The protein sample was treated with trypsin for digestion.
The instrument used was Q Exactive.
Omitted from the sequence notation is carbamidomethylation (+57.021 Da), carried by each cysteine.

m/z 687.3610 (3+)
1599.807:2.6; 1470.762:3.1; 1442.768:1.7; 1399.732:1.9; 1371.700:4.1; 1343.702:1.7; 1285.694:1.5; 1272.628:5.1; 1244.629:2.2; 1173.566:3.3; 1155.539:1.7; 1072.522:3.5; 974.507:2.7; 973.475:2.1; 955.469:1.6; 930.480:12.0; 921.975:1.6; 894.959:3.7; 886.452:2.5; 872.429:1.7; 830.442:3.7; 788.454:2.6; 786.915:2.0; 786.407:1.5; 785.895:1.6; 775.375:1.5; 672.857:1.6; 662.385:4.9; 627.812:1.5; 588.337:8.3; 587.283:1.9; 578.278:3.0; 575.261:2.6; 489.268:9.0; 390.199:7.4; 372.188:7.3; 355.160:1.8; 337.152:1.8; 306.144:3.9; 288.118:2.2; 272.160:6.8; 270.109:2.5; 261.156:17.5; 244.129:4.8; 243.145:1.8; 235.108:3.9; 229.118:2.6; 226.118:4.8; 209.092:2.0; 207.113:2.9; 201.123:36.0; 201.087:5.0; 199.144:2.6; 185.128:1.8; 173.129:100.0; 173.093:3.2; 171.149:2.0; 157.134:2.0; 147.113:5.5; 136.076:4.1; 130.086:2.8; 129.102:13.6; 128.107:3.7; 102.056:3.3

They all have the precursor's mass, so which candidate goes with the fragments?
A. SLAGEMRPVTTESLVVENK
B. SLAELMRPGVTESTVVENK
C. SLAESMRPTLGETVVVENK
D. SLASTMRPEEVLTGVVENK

Chosen: C (SLAESMRPTLGETVVVENK). Count the b and y ions that match: 12 for A, 12 for B, 19 for C and 11 for D.

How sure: 99%
Peak assignments: 147.113 (y(1)), 261.156 (y(2)), 390.199 (y(3)), 489.268 (y(4)), 588.337 (y(5)), 788.454 (y(7)), 974.507 (y(9)), 1285.694 (y(12)), 786.915 (y(14) 2+), 830.442 (y(15) 2+), 894.959 (y(16) 2+), 930.480 (y(17) 2+), 201.123 (b(2)), 272.160 (b(3)), 775.375 (b(7)), 872.429 (b(8)), 973.475 (b(9)), 1272.628 (b(12)), 786.407 (b(15) 2+), 129.102 (y(1)-H2O), 130.086 (y(1)-NH3), 243.145 (y(2)-H2O), 244.129 (y(2)-NH3), 372.188 (y(3)-H2O), 886.452 (y(16)-NH3 2+), 921.975 (y(17)-NH3 2+), 955.469 (b(9)-H2O), 627.812 (b(12)-H2O 2+), 173.129 (a(2)), 1244.629 (a(12)), 157.134 (int LA-CO), 171.149 (int VV-CO), 173.093 (int AE-CO), 185.128 (int LA), 199.144 (int VV), 201.087 (int AE), 229.118 (int VE), 270.109 (int AES-H2O), 288.118 (int AES), 102.056 (imm E)